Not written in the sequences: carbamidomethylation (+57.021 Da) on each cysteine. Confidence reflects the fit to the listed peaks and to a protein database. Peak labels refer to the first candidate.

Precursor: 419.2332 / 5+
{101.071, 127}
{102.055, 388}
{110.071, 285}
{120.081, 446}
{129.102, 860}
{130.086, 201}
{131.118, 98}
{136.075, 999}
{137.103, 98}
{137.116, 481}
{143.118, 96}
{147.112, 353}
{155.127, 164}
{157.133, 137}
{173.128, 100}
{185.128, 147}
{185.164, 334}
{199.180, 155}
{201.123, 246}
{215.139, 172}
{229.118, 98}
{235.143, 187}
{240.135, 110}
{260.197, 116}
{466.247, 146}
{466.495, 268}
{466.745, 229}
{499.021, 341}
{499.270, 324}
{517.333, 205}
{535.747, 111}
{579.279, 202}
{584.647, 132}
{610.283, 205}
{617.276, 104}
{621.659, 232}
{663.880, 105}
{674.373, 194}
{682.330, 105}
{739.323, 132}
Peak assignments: 147.112 (y1), 260.197 (y2), 517.333 (y4), 663.880 (y11^2), 584.647 (y14^3), 129.102 (y1-18), 130.086 (y1-17), 185.164 (a2), 101.071 (Imm-Q), 102.055 (Imm-E), 110.071 (Imm-H), 136.075 (Imm-Y)
Possible sequences:
1) VLQCHKPVHAEYLEKLK [good]
Mass error: -0.1 ppm
Intensity explained: 44%
Bonds covered: 5 of 16
Observed mass: 2091.130 Da

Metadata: Sample: Homo sapiens. Sample conditions: material: prostate tissue (FFPE radical prostatectomy); extract: whole cell protein extract, SAX fractionated; method: Super-SILAC spike-in reference, Q Exactive. Proteolytic enzyme: trypsin. MS2 fragmentation method: HCD.